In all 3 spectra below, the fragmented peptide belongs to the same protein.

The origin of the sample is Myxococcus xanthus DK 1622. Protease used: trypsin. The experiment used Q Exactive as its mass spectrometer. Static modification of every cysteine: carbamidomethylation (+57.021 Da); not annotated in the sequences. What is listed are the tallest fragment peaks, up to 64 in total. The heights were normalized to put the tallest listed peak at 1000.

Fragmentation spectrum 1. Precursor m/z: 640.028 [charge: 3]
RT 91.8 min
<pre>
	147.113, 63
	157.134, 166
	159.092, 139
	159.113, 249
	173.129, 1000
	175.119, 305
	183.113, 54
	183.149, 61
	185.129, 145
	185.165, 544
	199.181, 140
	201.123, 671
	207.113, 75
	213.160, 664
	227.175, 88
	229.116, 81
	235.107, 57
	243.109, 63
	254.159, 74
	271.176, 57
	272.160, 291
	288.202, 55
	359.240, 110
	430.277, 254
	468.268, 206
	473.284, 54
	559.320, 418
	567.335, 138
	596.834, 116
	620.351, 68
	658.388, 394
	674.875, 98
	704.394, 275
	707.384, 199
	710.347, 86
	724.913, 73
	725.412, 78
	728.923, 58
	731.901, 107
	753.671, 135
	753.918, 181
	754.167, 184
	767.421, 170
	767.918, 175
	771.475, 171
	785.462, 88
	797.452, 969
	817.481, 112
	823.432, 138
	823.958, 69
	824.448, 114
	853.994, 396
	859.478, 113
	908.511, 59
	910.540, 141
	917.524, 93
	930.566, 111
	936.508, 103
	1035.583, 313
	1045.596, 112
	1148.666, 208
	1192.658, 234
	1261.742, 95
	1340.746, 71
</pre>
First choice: TVALANGVFDLLHVGHVR, 99%
Peak identities: a2 173.129, b2 201.123, y1 175.119, b3 272.160, y6 704.394, y10 1192.658, y4 468.268, y14^2 13C 767.918, y14^2 767.421, y5 567.335, y10^2 596.834, y16^2 859.478, y7 817.481, y9 1045.596, y8 930.566, y13^2 731.901, y12^2 674.875, y15^2 823.958, int ANG 243.109, b2-18 183.113
Probably mixed in: VLIPRPETELLVEAALR, 3+, precursor 640.39. Ions: b2 213.160, y2 288.202, y3 359.240, y4 430.277, y5 559.320, y6 658.388, y7 771.475, b9 1035.583, b10 1148.666, y12 1340.746

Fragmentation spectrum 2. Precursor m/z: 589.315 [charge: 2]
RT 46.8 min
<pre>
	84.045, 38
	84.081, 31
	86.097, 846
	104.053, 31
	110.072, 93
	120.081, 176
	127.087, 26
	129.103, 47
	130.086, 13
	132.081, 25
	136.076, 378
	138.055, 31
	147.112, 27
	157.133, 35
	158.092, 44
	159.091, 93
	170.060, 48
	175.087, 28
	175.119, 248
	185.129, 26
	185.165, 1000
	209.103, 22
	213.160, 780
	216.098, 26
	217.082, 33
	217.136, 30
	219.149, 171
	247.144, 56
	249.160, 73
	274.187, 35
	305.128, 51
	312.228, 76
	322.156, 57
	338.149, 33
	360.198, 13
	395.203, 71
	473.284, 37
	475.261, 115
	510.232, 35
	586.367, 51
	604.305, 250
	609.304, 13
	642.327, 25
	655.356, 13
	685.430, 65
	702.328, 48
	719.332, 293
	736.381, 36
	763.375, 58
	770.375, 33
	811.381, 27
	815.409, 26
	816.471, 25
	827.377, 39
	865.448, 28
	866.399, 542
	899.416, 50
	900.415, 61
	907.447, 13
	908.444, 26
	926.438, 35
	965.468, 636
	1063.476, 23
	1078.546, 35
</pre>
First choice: VIVFDESNVR, 99%
Peak identities: a2 185.165, L/I immonium 86.097, b2 213.160, y8 965.468, y7 866.399, y6 719.332, y5 604.305, y1 175.119, F immonium 120.081, int VF-28 219.149, y4 475.261, b3 312.228, int VF 247.144, y1-17 158.092, E-18 immonium 84.045, y9 1078.546, y2 274.187, int ES 217.082

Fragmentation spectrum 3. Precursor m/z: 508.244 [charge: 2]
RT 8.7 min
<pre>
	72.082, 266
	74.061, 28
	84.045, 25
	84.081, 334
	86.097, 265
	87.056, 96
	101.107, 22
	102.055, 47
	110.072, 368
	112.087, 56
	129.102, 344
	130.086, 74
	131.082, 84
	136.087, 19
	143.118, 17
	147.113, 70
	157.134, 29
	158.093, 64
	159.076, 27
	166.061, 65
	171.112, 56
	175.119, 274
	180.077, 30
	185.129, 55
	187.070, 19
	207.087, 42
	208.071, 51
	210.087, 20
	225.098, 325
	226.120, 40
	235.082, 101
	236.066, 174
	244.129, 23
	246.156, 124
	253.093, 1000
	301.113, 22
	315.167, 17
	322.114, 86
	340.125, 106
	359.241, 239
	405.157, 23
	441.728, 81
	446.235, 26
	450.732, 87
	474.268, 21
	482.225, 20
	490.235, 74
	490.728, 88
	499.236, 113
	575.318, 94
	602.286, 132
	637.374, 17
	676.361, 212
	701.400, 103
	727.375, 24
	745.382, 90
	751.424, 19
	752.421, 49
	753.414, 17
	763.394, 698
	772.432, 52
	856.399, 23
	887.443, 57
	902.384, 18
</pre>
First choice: DHSTTDLAR, 99%
Peak identities: b2 253.093, y7 763.394, H immonium 110.072, a2 225.098, y1 175.119, L/I immonium 86.097, y3 359.241, y6 676.361, y2 246.156, precursor-18^2 499.236, b3 340.125, b2-18 235.082, y5 575.318, y7-18 745.382, y8^2 450.732, b3-18 322.114, y8-18^2 441.728, y1-17 158.093, R-17 immonium 112.087, int LA 185.129, int LA-28 157.134, T immonium 74.061, y4 474.268

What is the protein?
D-beta-D-heptose 1-phosphate adenosyltransferase (MXAN_4709, Q1D3A2).

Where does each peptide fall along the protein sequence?
TVALANGVFDLLHVGHVR (26-43), VIVFDESNVR (94-103), DHSTTDLAR (146-154).

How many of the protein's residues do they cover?
A total of 37 of 162 residues (23%).